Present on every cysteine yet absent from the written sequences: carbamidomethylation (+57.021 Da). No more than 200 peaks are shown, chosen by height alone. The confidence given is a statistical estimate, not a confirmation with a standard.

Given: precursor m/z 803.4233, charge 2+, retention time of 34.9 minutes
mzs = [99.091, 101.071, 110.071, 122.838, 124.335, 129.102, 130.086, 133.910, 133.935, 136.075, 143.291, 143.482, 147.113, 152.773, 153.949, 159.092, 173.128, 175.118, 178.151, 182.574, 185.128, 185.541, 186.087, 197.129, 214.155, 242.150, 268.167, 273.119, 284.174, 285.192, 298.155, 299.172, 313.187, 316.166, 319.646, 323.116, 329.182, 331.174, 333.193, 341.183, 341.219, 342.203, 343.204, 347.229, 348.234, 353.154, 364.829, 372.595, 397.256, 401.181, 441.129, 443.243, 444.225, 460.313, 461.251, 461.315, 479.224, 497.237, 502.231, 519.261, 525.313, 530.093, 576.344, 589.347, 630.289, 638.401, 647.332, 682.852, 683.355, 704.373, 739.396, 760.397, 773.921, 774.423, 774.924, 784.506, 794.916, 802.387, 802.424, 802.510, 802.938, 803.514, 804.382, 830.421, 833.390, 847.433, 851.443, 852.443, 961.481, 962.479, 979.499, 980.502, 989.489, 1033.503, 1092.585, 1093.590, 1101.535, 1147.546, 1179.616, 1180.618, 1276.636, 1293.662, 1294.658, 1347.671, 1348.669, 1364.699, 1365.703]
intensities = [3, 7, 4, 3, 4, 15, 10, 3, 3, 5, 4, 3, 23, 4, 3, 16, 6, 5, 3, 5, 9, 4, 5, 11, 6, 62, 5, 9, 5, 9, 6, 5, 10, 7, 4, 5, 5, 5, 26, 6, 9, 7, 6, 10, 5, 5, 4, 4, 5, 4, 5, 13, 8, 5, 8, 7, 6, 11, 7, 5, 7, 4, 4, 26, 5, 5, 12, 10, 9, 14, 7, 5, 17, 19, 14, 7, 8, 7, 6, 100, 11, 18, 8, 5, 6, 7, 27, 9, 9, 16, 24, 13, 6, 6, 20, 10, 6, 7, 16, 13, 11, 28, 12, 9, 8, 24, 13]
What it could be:
- GAIANSLQFDKQWK: 99%
Modifications: none | Chemical formula: C73H112N20O21 | Precursor mass error: +0.6 ppm | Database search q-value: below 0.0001 | Stretches of unproven order: G1-A2
Fragment matches:
242.150 b3
1293.662 y10
851.443 y6
333.193 y2
589.347 y4
1364.699 y11
979.499 y7
147.113 y1
1092.585 y8
159.092 imm(W)
1179.616 y9
962.479 y7-NH3
129.102 y1-H2O
704.373 y5
1180.618 y9 13C
980.502 y7 13C
443.243 y3-H2O
1365.703 y11 13C
1294.658 y10 13C
647.332 y10 2+
1276.636 y10-NH3
497.237 b6-NH3
313.187 b4
1093.590 y8 13C
682.852 y11 2+
130.086 y1-NH3
961.481 y7-H2O
273.119 ANS internal
683.355 y11 2+ 13C
852.443 y6 13C
285.192 a4
1347.671 y11-NH3
185.128 AI internal
461.251 y3
1348.669 y11-NH3 13C
794.916 parent-NH3 2+
444.225 y3-NH3
101.071 a2
316.166 y2-NH3
739.396 y12 2+
214.155 a3
519.261 QFDK internal
329.182 SLQ internal
186.087 AN internal
299.172 IAN internal

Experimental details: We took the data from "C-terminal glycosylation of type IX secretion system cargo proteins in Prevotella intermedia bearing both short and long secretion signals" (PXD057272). Sample organism: Prevotella intermedia ATCC 25611 = DSM 20706. The study characterises C-terminal glycosylation and signal cleavage of type IX secretion system cargo proteins in Prevotella intermedia, which carry short or long C-terminal signal domains. Membrane and outer membrane vesicle fractions were partially deglycosylated, separated by SDS-PAGE into gel segments and analysed by LC-MS/MS; culture fluid proteins below 10 kDa were analysed to locate cleavage sites. Recorded for this sample: strain: ATCC 25611; medium: brain-heart infusion and tryptic soy broth with hemin, vitamin K and cysteine; time: 24 h growth. The protease here was trypsin. Measured on Orbitrap Fusion Lumos.